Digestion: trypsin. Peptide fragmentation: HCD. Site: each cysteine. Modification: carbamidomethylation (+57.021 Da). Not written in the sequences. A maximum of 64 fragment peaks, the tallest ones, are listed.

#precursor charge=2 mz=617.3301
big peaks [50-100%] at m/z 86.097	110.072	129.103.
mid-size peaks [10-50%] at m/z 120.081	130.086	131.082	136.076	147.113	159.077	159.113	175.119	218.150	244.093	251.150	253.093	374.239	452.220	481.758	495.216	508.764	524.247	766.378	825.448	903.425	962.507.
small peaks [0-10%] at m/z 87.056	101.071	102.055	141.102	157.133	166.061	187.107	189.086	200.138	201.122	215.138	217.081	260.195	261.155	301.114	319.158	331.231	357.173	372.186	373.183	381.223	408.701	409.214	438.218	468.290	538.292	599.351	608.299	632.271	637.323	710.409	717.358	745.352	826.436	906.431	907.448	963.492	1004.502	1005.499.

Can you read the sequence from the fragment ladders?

Taking the precursor at m/z 617.3301 with its charge of 2+, we get a neutral mass of 1232.646 Da.

y ladder, starting at 19.018 for water plus a proton, read from the C-terminus:
y1 147.113: +128.095 = K
y2 218.150: +71.037 = A
y3 331.231: +113.081 = L/I
y4 468.290: +137.059 = H
y6 710.409: +242.119 = possibly E + L/I, or K + N, or N + Q
y7 825.448: +115.039 = D
y8 962.507: +137.059 = H
MH+ exceeds the last y ion by 271.15, corresponding to possibly D + R

Reading the b ions from the N-terminus, with a proton (1.007) as the start:
b2 159.077: +158.070 = possibly A + S, or G + T
b4 409.214: +250.137 = possibly H + L/I
b5 524.247: +115.033 = D
b6 637.323: +113.076 = L/I
b7 766.378: +129.055 = E
b8 903.425: +137.047 = H
MH+ less water exceeds the last b ion by 312.22, corresponding to possibly R + R

The complement of y 962.507 lies 113.08 from b 159.077: L/I

Partial sequence: {158.070}LHDLEHLAK. L stands for leucine or isoleucine, which have the same mass.

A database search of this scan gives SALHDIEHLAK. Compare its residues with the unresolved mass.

158.070 Da is SA, whose residues add up to 158.069.
Total: 1232.651 Da calculated, 1232.646 Da from the precursor.

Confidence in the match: 90%
Marked peaks: 86.10 (immonium L/I); 102.06 (immonium E); 110.07 (immonium H); 129.10 (y1-H2O); 130.09 (y1-NH3); 131.08 (a2); 147.11 (y1); 159.08 (b2); 200.14 (y2-H2O); 201.12 (y2-NH3); 218.15 (y2); 251.15 (int. LH); 253.09 (int. HD); 331.23 (y3); 381.22 (a4); 409.21 (b4); 452.22 (b8(2+)); 468.29 (y4); 481.76 (y8(2+)); 508.76 (b9(2+)); 524.25 (b5); 538.29 (y9(2+)); 637.32 (b6); 710.41 (y6); 766.38 (b7); 825.45 (y7); 903.43 (b8); 962.51 (y8)